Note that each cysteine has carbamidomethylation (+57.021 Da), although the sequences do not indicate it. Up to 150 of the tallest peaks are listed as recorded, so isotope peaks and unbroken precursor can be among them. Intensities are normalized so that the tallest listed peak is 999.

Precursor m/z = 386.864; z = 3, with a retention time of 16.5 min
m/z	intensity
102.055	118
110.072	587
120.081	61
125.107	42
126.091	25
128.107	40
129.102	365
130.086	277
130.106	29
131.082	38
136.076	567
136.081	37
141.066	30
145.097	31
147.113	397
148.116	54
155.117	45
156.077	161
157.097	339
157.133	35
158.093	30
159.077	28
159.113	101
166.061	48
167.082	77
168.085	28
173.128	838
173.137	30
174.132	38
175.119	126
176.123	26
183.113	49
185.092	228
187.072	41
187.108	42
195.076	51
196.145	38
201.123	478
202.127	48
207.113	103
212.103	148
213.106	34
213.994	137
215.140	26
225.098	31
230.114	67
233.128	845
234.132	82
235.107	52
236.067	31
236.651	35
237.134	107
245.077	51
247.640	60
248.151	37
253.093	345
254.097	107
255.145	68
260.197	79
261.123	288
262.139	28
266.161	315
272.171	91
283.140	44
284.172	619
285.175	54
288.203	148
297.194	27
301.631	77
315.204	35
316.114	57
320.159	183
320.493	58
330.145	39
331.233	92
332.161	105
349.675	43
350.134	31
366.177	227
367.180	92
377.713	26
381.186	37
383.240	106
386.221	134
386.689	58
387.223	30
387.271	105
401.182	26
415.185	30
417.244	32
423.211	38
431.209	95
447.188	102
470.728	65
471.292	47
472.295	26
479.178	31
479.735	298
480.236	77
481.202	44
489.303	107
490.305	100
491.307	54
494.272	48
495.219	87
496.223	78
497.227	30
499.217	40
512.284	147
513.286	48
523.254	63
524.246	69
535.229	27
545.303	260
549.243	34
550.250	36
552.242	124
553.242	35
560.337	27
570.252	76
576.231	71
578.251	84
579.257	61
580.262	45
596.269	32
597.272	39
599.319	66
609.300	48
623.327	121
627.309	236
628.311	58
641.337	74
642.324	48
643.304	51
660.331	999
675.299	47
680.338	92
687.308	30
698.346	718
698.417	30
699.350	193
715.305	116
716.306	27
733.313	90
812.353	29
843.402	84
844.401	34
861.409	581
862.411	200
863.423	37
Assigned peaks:
147.11: y1 +K
284.17: y2 +H
383.24: y3 +V
512.28: y4 +E
627.31: y5 +D
698.35: y6 +A
349.68: y6^2
861.41: y7 +Y
431.21: y7^2
479.74: y8^2 +P
320.16: y8^3
523.25: y9^2 +S
201.12: b2 +IS
129.10: y1-H2O
130.09: y1-NH3
266.16: y2-H2O
494.27: y4-H2O
247.64: y4-H2O^2
609.30: y5-H2O
680.34: y6-H2O
843.40: y7-H2O
470.73: y8-H2O^2
183.11: b2-H2O
173.13: a2
381.19: precursor-NH3^3
157.10: internal SP-CO
159.08: internal AD-CO
167.08: internal SP-H2O
185.09: internal SP
187.07: internal AD
207.11: internal YA-CO
233.13: internal PY-CO
235.11: internal YA
237.13: internal VH
245.08: internal DE
261.12: internal PY
316.11: internal ADE
332.16: internal PYA
350.13: internal YAD
415.19: internal ADEV
447.19: internal PYAD
479.18: internal YADE
481.20: internal DEVH
576.23: internal PYADE
675.30: internal PYADEV
102.06: imm(E)
110.07: imm(H)
136.08: imm(Y)
130.11: y1-H2O M+1
148.12: y1 M+1
174.13: a2 M+1
202.13: b2 M+1
234.13: internal PY-CO M+1
285.18: y2 M+1
320.49: y8^3 M+1
480.24: y8^2 M+1
513.29: y4 M+1
628.31: y5 M+1
699.35: y6 M+1
844.40: y7-H2O M+1
862.41: y7 M+1
863.42: y7 M+2
Candidates, best first:
1. ISPYADEVHK (70%)
2. LSPYADEVHK (30%)
Measured neutral mass: 1157.570 Da
Looks chimeric with: DHLETAGTAIK, 3+, precursor 385.87. Ions: b2 253.09, y2 260.20, y3 331.23, b3 366.18, y5 489.30, b4 495.22, y6 560.34, b5 596.27

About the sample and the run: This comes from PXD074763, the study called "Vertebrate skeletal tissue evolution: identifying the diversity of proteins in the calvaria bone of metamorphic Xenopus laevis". The biological material was derived from Xenopus laevis. Conditions of this sample: material: calvaria bone (frontoparietal); time: stage NF60 (metamorphic tadpole). The digestion used trypsin. Instrument = Q Exactive HF-X; fragmentation = HCD.